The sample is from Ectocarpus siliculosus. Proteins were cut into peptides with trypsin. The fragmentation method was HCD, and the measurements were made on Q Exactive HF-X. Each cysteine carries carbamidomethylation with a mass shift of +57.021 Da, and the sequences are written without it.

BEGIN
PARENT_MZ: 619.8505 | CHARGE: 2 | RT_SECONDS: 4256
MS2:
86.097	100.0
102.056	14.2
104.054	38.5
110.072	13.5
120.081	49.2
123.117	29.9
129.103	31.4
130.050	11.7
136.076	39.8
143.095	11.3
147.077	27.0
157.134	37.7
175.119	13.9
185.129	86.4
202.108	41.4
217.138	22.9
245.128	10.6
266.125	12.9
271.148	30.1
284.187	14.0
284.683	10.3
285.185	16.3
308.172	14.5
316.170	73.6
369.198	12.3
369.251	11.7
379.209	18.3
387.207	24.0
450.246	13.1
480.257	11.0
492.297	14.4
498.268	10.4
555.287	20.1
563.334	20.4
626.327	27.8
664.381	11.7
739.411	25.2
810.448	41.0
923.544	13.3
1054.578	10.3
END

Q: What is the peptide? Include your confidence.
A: IAMLAIAGHLTQ
P(correct): 99%
Also possible: none in contention

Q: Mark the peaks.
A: y1 at 147.077, y4 at 498.268, y5 at 555.287, y6 at 626.327, y7 at 739.411, y8 at 810.448, y10 at 1054.578, b2 at 185.129, b3 at 316.170, y1-NH3 at 130.050, y4-H2O at 480.257, a2 at 157.134, int. AGH at 266.125, int. GHL at 308.172, int. LAIA at 369.251, int. IAGH at 379.209, int. AMLA at 387.207, imm(L/I) at 86.097, imm(M) at 104.054, imm(H) at 110.072

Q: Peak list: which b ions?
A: b2 and b3.

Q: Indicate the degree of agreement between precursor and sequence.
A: By calculation the m/z is 619.8499, which means an error of +0.9 ppm.

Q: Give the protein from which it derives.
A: Light harvesting complex protein (LHCP48, D8LNK6), residues 82 to 93; the same sequence is also encoded elsewhere (other genes: 13).

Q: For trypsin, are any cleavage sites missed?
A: It has none.